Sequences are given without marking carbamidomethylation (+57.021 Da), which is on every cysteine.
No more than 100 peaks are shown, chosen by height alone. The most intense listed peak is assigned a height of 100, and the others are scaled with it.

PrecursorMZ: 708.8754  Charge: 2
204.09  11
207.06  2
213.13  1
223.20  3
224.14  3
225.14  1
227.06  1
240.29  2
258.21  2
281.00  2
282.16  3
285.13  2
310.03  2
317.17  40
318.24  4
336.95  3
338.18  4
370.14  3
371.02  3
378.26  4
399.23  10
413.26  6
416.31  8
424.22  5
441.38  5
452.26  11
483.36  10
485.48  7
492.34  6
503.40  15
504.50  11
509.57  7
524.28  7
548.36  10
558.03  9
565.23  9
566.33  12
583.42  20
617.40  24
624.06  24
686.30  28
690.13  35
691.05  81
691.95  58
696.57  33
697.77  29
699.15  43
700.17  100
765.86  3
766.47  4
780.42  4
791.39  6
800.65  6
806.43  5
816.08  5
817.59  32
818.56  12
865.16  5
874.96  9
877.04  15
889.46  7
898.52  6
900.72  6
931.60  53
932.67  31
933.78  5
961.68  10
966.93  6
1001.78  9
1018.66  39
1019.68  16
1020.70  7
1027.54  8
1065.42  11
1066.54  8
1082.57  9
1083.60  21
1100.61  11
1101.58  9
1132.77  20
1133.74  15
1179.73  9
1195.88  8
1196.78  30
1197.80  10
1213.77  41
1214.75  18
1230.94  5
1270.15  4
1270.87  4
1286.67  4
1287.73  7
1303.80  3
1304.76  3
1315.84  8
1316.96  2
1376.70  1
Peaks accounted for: y2 +GK = 204.09 | y3 +I = 317.17 | y4 +V = 416.31 | y5 +S = 503.40 | y6 +N = 617.40 | y8 +IS = 817.59 | y9 +N = 931.60 | y10 +S = 1018.66 | y11 +N = 1132.77 | y12^2 +N = 624.06 | y13 +G = 1303.80 | b4 = 399.23 | b11 = 1100.61 | b12 +I = 1213.77 | y5-H2O = 485.48 | y11-H2O^2 = 558.03 | y13-NH3 = 1286.67 | b6-NH3 = 583.42 | b11-H2O = 1082.57 | b11-NH3 = 1083.60 | precursor-H2O^2 = 700.17 | y8 13C = 818.56 | y9 13C = 932.67 | y10 13C = 1019.68 | b11 13C = 1101.58 | y11 13C = 1133.74 | b12 13C = 1214.75 | y13 13C = 1304.76
Top hit: IGNNSNISNSVIGK
P(correct): 99%
Chemical formula: C58H101N19O22 | Backbone bonds with an ion: 11 of 13 | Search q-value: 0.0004 | Measured neutral mass: 1415.736 Da | Order not fixed by the main ion series: I7-S8, G13-K14

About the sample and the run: Taxon: Populus tremula x Populus alba. The proteins had been digested by trypsin. MS/MS acquired on LTQ Orbitrap Velos. Fragment masses are of low resolution, good to about 0.5 m/z.